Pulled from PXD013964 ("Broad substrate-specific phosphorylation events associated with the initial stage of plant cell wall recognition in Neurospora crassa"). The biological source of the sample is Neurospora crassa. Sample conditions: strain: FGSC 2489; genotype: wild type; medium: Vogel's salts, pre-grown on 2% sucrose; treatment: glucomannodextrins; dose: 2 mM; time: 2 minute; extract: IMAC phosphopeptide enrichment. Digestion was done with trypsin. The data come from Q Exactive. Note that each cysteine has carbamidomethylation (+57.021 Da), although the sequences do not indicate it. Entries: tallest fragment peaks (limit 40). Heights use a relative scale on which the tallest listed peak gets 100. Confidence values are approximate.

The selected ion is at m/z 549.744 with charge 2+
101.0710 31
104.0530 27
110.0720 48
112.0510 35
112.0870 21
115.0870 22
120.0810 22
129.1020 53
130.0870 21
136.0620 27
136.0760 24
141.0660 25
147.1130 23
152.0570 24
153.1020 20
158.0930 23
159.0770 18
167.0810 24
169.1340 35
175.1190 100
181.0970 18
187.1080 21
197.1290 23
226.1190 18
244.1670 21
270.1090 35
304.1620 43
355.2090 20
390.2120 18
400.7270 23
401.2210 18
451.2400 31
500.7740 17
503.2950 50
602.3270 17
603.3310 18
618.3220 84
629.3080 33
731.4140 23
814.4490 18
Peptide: ADT[Phospho]IDLQSR [0.99]
Modifications: phosphorylation on T3
Formula: C41H72N13O20P
Calculated mass: 1097.4754 Da
Share of listed intensity explained: 36%
Protein: SH3 domain-containing protein (NCU00006, U9W339)
Protein positions: 9-17
Protein's organism: Neurospora crassa
Stretches of unproven order: A1-T3, Q7-S8
Assignments: 101.0710: imm Q | 112.0870: imm R-NH3 | 158.0930: y1-NH3 | 159.0770: a2 | 175.1190: y1 | 270.1090: b3-H3PO4 | 390.2120: y3 | 503.2950: y4 | 618.3220: y5 | 731.4140: y6 | 814.4490: y7-H3PO4